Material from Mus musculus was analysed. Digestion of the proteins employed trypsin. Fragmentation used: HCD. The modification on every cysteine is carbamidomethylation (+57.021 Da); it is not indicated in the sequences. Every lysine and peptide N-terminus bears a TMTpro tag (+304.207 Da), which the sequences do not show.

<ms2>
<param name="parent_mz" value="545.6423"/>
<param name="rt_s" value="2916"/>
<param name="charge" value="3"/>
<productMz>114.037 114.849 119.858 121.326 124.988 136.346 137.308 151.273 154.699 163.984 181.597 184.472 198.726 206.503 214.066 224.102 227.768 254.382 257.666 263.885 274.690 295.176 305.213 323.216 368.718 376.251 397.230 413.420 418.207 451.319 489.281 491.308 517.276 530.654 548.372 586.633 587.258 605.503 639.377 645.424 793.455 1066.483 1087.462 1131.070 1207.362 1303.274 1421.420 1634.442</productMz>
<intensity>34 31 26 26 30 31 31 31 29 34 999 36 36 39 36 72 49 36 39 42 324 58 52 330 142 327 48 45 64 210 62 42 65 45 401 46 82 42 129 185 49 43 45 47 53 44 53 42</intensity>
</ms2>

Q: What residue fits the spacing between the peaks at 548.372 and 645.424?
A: For a gap of 97.052, the match is proline (P), with residue mass 97.053.

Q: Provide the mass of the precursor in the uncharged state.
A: The calculation (m/z − 1.00728) × 3 returns 1633.905 Da.

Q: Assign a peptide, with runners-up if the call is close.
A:
* APPS[Phospho]PGVPPK - 99%

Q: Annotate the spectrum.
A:
| m/z | ion |
|---|---|
| 451.319 | y1 |
| 548.372 | y2 |
| 274.690 | y2^2 |
| 645.424 | y3 |
| 323.216 | y3^2 |
| 376.251 | b1 |
| 639.377 | b4-H3PO4 |
| 793.455 | b6-H3PO4 |
| 305.213 | tag ion |

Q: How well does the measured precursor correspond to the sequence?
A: The error is -2.4 ppm, given a calculated m/z of 545.6436.

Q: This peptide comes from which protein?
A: Striated muscle-specific serine/threonine-protein kinase (Speg, Q62407), residues 16 to 25.